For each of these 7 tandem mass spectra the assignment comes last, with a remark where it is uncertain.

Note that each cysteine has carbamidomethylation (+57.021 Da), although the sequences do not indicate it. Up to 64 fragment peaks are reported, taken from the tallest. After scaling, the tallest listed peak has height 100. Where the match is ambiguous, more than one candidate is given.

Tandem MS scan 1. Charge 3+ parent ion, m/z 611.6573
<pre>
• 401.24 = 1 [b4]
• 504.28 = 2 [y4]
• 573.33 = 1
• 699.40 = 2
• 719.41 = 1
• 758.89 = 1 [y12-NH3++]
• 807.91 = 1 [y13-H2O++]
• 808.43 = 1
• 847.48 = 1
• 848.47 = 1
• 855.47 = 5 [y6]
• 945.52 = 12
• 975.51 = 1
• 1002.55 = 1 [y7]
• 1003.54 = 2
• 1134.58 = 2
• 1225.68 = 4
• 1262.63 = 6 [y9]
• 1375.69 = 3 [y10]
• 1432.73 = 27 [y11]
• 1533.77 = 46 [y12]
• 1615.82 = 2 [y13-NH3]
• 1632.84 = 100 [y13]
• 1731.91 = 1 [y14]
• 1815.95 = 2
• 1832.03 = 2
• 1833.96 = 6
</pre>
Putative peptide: TVVTGIEMFHK[+86.0368]SLER
Assignment confidence: 0.90
Calculated mass: 1831.9502 Da; Share of listed intensity explained: 83%; Source protein: Elongation factor Tu, mitochondrial (Tufm, Q8BFR5)

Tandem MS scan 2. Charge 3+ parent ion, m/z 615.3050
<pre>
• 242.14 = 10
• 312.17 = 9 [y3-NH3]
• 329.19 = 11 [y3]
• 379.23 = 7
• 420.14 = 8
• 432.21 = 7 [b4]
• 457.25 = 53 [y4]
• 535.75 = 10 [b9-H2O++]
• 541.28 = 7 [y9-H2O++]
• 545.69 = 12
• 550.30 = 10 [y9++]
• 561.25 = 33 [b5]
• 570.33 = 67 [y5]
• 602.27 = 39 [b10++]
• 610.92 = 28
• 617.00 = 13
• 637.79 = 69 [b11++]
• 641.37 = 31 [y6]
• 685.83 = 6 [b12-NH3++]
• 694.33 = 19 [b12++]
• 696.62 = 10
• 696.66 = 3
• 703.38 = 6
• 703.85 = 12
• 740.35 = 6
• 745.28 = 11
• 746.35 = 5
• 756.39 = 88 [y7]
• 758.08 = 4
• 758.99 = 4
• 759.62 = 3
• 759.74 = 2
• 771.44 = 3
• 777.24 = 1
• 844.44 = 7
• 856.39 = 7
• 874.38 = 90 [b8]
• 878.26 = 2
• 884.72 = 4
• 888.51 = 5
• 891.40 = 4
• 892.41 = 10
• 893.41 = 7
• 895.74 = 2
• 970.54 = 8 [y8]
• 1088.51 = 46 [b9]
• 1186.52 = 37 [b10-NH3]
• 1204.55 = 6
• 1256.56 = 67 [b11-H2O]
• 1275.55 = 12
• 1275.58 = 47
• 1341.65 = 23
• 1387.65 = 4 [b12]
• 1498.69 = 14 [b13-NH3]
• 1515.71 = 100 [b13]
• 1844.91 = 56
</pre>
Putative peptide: KSTDEPSEK[+86.0368]DALQPGR
Assignment confidence: 0.90
Calculated mass: 1842.8959 Da; Share of listed intensity explained: 71%; Source protein: Fructose-1,6-bisphosphatase 1 (Fbp1, Q9QXD6)

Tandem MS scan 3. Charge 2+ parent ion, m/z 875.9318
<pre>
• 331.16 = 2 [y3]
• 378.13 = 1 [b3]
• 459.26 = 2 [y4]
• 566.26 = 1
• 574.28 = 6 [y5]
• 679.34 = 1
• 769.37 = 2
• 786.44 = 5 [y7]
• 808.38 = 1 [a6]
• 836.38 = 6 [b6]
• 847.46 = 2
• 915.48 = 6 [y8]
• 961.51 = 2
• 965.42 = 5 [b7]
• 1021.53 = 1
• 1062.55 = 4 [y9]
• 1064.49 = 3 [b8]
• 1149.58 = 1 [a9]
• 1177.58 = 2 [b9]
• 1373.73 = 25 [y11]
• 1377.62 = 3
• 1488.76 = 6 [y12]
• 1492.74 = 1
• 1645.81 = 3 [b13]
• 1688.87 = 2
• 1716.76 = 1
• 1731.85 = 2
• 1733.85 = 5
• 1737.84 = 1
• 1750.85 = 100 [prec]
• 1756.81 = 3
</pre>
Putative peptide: FDDPK[+86.0368]FEVIDKPQS
Assignment confidence: 0.90
Calculated mass: 1749.8461 Da; Share of listed intensity explained: 87%; Source protein: ATP synthase peripheral stalk subunit F6, mitochondrial (Atp5pf, P97450)

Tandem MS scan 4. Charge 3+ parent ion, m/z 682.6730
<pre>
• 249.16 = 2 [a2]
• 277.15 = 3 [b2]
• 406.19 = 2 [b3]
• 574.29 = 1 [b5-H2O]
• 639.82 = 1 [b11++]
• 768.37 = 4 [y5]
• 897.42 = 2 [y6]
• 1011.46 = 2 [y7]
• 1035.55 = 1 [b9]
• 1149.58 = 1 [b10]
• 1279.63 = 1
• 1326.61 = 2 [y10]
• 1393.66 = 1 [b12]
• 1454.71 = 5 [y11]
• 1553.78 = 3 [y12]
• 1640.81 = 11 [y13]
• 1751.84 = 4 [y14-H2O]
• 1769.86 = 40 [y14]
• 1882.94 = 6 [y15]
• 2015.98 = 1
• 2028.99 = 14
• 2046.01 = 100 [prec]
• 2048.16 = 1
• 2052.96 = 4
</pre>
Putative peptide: YLESVKPFANEDEYK[+86.0368]K
Assignment confidence: 0.90
Calculated mass: 2044.9993 Da; Share of listed intensity explained: 90%; Source protein: Peroxisomal carnitine O-octanoyltransferase (Crot, Q9DC50)

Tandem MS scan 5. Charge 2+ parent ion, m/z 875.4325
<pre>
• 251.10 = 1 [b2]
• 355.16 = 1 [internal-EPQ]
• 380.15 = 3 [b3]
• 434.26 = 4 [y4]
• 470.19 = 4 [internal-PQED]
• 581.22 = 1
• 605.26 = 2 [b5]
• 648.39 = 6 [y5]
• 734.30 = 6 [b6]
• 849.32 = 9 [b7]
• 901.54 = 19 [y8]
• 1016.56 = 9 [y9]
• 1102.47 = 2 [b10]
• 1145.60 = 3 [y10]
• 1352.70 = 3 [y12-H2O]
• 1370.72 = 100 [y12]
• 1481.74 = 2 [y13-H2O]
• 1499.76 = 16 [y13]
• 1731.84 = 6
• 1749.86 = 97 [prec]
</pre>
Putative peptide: SYEPQEDPGVK[+86.0368]SVTK
Assignment confidence: 0.90
Calculated mass: 1748.8469 Da; Share of listed intensity explained: 98%; Source protein: Transaldolase (Taldo1, Q93092)

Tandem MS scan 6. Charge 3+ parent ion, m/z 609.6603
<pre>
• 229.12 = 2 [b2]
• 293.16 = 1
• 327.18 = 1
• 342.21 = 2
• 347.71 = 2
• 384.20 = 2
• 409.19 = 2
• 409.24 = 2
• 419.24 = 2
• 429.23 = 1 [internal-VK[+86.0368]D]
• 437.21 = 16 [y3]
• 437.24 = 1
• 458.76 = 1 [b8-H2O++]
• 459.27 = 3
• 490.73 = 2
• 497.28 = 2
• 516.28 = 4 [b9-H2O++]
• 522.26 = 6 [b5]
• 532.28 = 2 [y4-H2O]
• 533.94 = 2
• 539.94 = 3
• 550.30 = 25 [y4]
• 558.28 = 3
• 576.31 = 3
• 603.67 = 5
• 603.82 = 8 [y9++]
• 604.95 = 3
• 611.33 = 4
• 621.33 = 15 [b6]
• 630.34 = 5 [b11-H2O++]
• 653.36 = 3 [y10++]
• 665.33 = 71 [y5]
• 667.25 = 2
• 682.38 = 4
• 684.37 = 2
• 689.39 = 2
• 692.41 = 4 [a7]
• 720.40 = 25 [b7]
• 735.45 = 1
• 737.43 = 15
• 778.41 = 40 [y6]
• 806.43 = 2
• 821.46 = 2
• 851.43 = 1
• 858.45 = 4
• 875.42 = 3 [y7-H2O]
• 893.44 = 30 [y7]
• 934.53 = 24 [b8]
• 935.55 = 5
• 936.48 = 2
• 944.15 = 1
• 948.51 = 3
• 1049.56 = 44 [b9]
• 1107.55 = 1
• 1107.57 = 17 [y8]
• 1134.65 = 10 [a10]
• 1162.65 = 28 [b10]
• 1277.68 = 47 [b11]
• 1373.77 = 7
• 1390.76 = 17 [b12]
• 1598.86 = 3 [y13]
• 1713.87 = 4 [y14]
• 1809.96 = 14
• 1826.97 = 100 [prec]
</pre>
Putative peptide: LN[+0.9840]GHVVVK[+86.0368]DLDIFDR
Assignment confidence: 0.90
Calculated mass: 1825.9574 Da; Share of listed intensity explained: 83%; Source protein: Malectin (Mlec, Q6ZQI3)

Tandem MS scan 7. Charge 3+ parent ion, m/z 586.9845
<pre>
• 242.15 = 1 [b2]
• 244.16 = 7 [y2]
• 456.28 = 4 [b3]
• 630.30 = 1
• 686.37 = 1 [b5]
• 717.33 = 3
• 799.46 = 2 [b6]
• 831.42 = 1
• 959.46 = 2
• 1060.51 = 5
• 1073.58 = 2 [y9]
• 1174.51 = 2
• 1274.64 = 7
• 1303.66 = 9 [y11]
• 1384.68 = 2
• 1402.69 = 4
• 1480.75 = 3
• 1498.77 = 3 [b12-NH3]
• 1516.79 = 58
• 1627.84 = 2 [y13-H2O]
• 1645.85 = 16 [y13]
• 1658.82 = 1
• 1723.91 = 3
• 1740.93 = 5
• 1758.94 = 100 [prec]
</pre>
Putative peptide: IQK[+86.0368]TEISFRPNDPK
Assignment confidence: 0.40

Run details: The sample originates from Mus musculus. The protease used was trypsin. Instrument | timsTOF Pro. The software merged each recognised isotope cluster into one peak at charge 1.